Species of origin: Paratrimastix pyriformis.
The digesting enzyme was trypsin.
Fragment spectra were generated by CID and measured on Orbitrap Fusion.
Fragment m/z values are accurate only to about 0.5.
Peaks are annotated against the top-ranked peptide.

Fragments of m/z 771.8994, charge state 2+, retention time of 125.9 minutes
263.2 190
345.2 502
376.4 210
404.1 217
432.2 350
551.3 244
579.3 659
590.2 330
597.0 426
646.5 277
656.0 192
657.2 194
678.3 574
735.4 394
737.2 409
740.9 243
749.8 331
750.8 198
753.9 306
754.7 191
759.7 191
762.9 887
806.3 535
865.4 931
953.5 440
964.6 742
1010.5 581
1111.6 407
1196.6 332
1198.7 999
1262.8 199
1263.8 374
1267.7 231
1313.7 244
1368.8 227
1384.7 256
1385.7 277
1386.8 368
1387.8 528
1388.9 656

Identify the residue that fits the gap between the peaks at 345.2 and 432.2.
The separation is 87.0, consistent with serine (S) at residue mass 87.0.

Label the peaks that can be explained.
590.2 [y5+] | 737.2 [y6+] | 865.4 [y8+] | 964.6 [y9+] | 1111.6 [y10+] | 1198.7 [y11+] | 345.2 [b1+] | 432.2 [b2+] | 579.3 [b3+] | 678.3 [b4+] | 735.4 [b5+] | 806.3 [b6+] | 953.5 [b7+] | 1010.5 [b8+] | 1196.6 [b9+] | 1267.7 [b10+] | 1368.8 [b11+] | 551.3 [a3+] | 762.9 [p-H2O++]

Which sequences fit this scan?
(tmt)-DSFVGAFGWATR (confident, 99%)

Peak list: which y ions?
y5, y6, y8, y9, y10 and y11.